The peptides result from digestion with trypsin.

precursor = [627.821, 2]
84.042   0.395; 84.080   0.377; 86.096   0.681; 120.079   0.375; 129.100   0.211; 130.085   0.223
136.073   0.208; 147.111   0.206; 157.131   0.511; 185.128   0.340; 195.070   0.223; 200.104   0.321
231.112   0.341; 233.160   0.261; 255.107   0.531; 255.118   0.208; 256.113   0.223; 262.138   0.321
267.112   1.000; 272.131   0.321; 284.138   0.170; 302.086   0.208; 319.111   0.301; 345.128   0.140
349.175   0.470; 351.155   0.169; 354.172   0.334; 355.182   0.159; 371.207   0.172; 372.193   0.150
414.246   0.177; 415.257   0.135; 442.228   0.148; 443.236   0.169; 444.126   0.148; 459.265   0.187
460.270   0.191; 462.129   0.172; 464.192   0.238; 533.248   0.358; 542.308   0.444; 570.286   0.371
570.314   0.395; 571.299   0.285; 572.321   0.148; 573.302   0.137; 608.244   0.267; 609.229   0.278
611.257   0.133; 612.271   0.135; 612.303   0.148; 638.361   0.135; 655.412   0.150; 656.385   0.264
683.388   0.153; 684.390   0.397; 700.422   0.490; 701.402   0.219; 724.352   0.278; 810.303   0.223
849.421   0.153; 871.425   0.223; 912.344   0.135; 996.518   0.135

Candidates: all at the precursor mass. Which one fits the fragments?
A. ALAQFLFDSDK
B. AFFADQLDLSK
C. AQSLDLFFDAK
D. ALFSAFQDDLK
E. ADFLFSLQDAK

ALAQFLFDSDK, choice A.

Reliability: 99%
Labelled peaks:
| m/z | ion |
|---|---|
| 84.042 | imm(Q-NH3) |
| 84.080 | imm(K-NH3) |
| 86.096 | imm(L/I) |
| 120.079 | imm(F) |
| 129.100 | y1-H2O |
| 130.085 | y1-NH3 |
| 147.111 | y1 |
| 157.131 | a2 |
| 185.128 | b2 |
| 262.138 | y2 |
| 349.175 | y3 |
| 354.172 | y6-NH3++ |
| 464.192 | y4 |
| 611.257 | y5 |
| 724.352 | y6 |
| 871.425 | y7 |